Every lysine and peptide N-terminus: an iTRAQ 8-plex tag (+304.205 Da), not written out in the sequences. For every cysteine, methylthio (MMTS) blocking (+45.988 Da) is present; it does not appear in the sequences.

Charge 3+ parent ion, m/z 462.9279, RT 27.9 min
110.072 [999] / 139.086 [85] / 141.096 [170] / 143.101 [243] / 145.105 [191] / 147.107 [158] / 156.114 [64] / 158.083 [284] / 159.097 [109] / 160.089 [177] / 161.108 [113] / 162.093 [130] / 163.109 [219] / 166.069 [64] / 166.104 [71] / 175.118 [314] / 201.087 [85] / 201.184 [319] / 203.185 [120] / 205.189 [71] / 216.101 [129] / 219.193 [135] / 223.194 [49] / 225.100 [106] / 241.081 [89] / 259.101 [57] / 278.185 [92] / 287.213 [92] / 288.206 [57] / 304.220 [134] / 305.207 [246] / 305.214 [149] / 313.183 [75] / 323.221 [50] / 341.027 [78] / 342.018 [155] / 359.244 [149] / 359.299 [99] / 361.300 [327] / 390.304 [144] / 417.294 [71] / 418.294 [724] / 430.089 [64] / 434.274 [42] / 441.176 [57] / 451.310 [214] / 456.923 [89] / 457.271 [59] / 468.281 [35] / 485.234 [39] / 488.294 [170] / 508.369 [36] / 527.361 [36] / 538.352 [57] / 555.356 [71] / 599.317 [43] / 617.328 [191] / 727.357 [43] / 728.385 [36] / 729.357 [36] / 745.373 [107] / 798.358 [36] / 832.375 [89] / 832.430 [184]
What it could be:
* IHSQEEALR - 99%
Monoisotopic mass: 1385.7570 Da | Cleavages seen: 7 of 8 | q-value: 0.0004 | Protein: Pyridoxal kinase (PDXK, O00764) | Location: 162-170 | Protein's organism: Homo sapiens | Measured neutral mass: 1385.762 Da | Order taken from the database: none
Interpreted peaks: 110.07: imm H; 418.29: b1; 175.12: y1; 617.33: y5; 832.43: y7; 359.24: y3; 305.21: cleaved tag; 390.30: a1; 745.37: y6; 278.19: b2(2+); 456.92: precursor-18(3+); 555.36: b2; 288.21: y2; 599.32: y5-18; 485.23: y8(2+); 527.36: a2

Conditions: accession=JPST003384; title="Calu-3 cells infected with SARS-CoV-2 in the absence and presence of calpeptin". Sample origin: Homo sapiens. Conditions of this sample: strain: Calu-3; material: cells. The digesting enzyme was trypsin. Acquisition instrument: TripleTOF 5600.